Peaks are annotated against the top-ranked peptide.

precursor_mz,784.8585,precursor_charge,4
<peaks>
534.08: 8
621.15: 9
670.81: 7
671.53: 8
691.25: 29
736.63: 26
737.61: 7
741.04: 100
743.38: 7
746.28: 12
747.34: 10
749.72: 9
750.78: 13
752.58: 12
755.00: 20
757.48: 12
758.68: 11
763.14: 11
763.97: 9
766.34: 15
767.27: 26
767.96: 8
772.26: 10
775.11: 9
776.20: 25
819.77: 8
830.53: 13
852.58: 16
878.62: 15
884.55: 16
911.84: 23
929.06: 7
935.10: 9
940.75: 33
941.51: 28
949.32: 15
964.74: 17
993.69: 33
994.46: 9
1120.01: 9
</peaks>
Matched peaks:
534.08,y9++
741.04,b14-H2O++ or y19-H2O+++
743.38,b8-H2O
749.72,b14++
755.00,y13++
819.77,y14++
852.58,y7
878.62,b16++
929.06,b17++
940.75,y24+++
1120.01,y19++
Best hit: ASSASEDIHENVEEEQTNVDVPHQVSER as its M+1 isotope [tentative]; else ASSASEDIHENVEEEQTN[Deamidated]VDVPHQVSER [doubtful]; else ASSASEDIHENVEEEQ[Deamidated]TNVDVPHQVSER [doubtful]

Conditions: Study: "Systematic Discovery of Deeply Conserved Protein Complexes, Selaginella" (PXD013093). The origin of the sample is Selaginella moellendorffii. Proteins were subjected to digestion with trypsin. Tandem mass spectra were obtained on Orbitrap Fusion Lumos. The fragment scans are low resolution (about ±0.5 m/z).